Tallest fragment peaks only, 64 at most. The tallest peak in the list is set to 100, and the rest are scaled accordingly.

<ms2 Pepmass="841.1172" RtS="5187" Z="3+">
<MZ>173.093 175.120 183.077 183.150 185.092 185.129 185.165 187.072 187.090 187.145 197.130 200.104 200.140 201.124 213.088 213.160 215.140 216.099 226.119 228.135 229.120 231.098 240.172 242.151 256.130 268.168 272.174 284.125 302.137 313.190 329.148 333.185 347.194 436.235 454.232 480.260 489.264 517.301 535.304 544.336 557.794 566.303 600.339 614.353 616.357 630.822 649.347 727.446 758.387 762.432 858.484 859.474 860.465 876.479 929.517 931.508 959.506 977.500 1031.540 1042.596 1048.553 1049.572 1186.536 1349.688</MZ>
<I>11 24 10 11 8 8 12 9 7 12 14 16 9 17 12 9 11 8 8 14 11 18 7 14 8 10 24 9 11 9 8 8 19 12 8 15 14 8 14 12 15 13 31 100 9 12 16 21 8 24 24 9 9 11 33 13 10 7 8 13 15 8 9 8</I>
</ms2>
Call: LQGHVNINTATEAQLAM[Oxidation]LPGIGEK 90%
PTMs: oxidation on M17; Chemical formula: C108H181N31O36S; Theoretical neutral mass: 2520.3006 Da; Precursor error: +11.6 ppm; Intensity explained: 36%; Observed mass: 2520.330 Da
Annotated peaks:
228.135 internal GIG
242.151 b2
268.168 internal LPG
284.125 internal ATE-H2O
302.137 internal ATE
313.190 internal AQL
329.148 internal EAQ
333.185 y3
436.235 b4
454.232 internal PGIGE
480.260 b9-H2O++
489.264 b9++
517.301 b5-H2O
535.304 b5
566.303 b11-H2O++
600.339 y6
630.822 b12-H2O++
649.347 b6
762.432 b7
860.465 y8
876.479 b8
931.508 y9
959.506 b9-H2O
1031.540 b10-NH3
1048.553 b10
1349.688 b13

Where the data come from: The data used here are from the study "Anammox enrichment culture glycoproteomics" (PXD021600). Organisms in this study: Candidatus Kuenenia stuttgartensis and Candidatus Brocadia sapporoensis. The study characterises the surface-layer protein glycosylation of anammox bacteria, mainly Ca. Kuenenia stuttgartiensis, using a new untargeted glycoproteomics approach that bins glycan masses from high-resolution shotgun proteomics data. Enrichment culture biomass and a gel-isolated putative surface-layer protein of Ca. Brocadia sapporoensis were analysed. Sample details: material: enrichment culture biomass. The peptides come from proteins digested with trypsin. How were the spectra acquired? On Q Exactive, using HCD.